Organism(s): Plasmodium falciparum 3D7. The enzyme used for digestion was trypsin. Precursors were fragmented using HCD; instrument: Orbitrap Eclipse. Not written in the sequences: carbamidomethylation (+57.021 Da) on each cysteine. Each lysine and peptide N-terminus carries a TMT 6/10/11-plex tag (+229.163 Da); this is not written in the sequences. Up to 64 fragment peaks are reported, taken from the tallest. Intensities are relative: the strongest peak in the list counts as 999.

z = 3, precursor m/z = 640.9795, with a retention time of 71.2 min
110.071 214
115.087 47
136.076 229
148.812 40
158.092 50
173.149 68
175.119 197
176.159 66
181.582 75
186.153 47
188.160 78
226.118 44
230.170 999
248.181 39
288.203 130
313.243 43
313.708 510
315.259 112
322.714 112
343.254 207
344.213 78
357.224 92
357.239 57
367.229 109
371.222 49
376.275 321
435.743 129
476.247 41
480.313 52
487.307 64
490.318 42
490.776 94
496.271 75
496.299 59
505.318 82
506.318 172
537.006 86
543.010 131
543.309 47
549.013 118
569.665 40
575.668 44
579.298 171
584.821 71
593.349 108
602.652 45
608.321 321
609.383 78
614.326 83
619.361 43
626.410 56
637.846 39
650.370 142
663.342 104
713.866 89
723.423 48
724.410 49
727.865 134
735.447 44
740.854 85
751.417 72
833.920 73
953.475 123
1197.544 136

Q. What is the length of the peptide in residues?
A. Its length is 14 residues.

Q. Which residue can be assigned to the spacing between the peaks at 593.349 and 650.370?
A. The step is 57.021; glycine (G) has residue mass 57.021 and matches it.

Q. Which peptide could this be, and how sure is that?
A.
  LYSGTSDEDLRS[Phospho]LR (near certain, 99%)

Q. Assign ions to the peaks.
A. 230.170 intact tag; 313.708 y5-H3PO4^2+; 608.321 precursor-H3PO4^3+; 136.076 imm. Y; 343.254 b1; 175.119 y1; 506.318 b2; 650.370 b4; 1197.544 b9; 288.203 y2; 435.743 y7-H3PO4^2+; 953.475 b7; 315.259 a1; 593.349 b3; 357.224 y3-H3PO4; 740.854 y13-H3PO4^2+; 751.417 b5; 626.410 y5-H3PO4; 158.092 y1-NH3; 371.222 y6-H3PO4^2+; 723.423 a5

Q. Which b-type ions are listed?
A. b1, b2, b3, b4, b5, b7 and b9.

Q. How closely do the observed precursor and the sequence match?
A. Theoretical m/z = 640.9804, thus error = -1.4 ppm.

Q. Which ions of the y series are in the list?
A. y1 and y2.